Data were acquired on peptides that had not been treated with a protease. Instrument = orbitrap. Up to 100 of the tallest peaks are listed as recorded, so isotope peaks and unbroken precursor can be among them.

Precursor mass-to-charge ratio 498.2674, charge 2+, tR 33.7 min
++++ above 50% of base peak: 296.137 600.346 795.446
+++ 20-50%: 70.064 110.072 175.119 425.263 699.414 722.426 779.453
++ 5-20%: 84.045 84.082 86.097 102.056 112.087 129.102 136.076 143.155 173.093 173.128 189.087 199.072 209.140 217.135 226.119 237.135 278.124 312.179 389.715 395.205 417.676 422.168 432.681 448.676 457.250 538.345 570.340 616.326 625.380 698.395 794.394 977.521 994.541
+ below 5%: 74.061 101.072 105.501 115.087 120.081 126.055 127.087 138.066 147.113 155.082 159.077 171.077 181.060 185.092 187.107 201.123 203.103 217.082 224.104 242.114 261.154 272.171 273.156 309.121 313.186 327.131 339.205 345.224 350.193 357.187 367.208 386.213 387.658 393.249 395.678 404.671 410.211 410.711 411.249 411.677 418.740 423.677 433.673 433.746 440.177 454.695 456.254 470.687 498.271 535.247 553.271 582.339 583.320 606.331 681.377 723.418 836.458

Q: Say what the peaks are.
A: imm. P at 70.064 | imm. E-18 at 84.045 | imm. L/I at 86.097 | imm. Q at 101.072 | a1 at 102.056 | imm. R-17 at 112.087 | a2 at 173.093 | y1 at 175.119 | y2 at 272.171 | QIA internal at 313.186 | PQI internal at 339.205 | y3 at 386.213 | y7-17^2 at 389.715 | y8^2 at 433.746 | y4 at 457.250 | y5 at 570.340 | y6-17 at 681.377 | y6 at 698.395 | y7 at 795.446

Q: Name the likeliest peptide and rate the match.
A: EAPQIANPR (99%)
Likely also present: SAHVPSLQR, 2+, precursor 497.78. Ions: b2 at 159.077 | b3 at 296.137 | b4 at 395.205 | y5 at 600.346 | y6 at 699.414